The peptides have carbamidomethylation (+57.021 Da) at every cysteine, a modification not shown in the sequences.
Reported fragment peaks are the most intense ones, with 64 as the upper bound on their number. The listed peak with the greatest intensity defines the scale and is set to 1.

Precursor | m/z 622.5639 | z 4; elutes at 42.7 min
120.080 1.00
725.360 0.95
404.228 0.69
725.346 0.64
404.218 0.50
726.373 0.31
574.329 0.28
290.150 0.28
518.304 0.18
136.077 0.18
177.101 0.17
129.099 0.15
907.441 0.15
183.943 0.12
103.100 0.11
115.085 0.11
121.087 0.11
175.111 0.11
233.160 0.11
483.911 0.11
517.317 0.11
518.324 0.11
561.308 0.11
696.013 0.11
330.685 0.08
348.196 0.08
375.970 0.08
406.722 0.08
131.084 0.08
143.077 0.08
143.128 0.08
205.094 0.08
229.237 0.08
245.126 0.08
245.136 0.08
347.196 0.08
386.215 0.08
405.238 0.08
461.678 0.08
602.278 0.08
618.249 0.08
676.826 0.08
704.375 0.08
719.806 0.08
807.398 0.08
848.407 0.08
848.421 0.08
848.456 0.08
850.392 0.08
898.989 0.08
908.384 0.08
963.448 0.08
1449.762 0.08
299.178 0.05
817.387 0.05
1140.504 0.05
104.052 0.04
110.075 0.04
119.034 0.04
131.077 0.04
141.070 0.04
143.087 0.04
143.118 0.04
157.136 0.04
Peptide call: AAFLSALNSYPGFGKDGSADQSKR, probability 90%
Modifications: none; Formula: C109H167N31O36; Calculated mass: 2486.2190 Da; Explained intensity: 39%; Bonds covered: 11 of 23; Order taken from the database: L4-A6, S9-Y10, G12-K15, G17-S18, A19-D20, Q21-R24
Fragment annotation:
518.304,y4
704.375,y6 +AD
848.421,y8 +GS
963.448,y9 +D
676.826,y13^2
1449.762,y14 +P
725.360,y14^2
483.911,y14^3
850.392,y16^2 +SY
907.441,y17^2 +N
143.077,b2 +AA
290.150,b3 +F
561.308,b6 +LSA
115.085,a2
348.196,internal FLS
120.080,immonium F
136.077,immonium Y

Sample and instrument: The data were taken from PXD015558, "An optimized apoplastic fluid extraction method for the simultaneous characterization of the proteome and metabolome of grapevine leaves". organism=Vitis vinifera. Cleavage enzyme: trypsin. The experiment used TripleTOF 6600 as its mass spectrometer.